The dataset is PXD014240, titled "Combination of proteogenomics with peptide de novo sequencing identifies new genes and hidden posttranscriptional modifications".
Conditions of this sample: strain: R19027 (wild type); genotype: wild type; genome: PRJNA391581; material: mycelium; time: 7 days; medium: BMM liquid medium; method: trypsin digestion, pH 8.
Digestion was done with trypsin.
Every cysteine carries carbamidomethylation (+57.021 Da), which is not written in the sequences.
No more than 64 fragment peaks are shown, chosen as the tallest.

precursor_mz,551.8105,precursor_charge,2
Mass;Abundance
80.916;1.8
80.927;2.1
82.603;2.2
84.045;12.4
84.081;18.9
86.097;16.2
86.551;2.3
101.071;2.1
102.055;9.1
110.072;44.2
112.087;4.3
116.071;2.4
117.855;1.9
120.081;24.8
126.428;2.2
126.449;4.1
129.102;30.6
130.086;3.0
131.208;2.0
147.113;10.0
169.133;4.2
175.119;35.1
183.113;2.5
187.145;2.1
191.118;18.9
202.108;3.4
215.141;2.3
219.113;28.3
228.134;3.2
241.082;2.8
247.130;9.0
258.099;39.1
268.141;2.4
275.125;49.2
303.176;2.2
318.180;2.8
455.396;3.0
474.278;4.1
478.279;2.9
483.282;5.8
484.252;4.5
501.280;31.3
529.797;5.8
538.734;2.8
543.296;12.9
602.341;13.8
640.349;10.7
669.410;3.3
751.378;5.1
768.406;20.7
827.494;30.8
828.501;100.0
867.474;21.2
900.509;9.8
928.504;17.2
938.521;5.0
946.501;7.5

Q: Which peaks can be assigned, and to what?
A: 175.119 -> y1; 303.176 -> y2; 501.280 -> y4; 478.279 -> y8^2; 219.113 -> b2; 318.180 -> b3; 602.341 -> b5; 928.504 -> b8; 484.252 -> y4-NH3; 640.349 -> y5-NH3; 768.406 -> y6-NH3; 867.474 -> y7-NH3; 938.521 -> y8-NH3; 191.118 -> a2; 900.509 -> a8; 543.296 -> precursor-NH3^2; 84.045 -> Q-NH3 immonium; 101.071 -> Q immonium; 112.087 -> R-NH3 immonium; 120.081 -> F immonium

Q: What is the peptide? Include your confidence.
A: FAVQRPTQR
Estimated confidence: 99%

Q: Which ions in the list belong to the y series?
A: y1, y2, y4 and y8.

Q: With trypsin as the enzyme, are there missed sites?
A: Missed sites: 0.

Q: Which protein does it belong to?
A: Piwi domain-containing protein (SMACR_08605, A0A8S8ZP79), residues 409 to 417.

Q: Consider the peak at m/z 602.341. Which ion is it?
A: The signal at m/z 602.341 is annotated b5: the first 5 residues (FAVQR), charge 1+.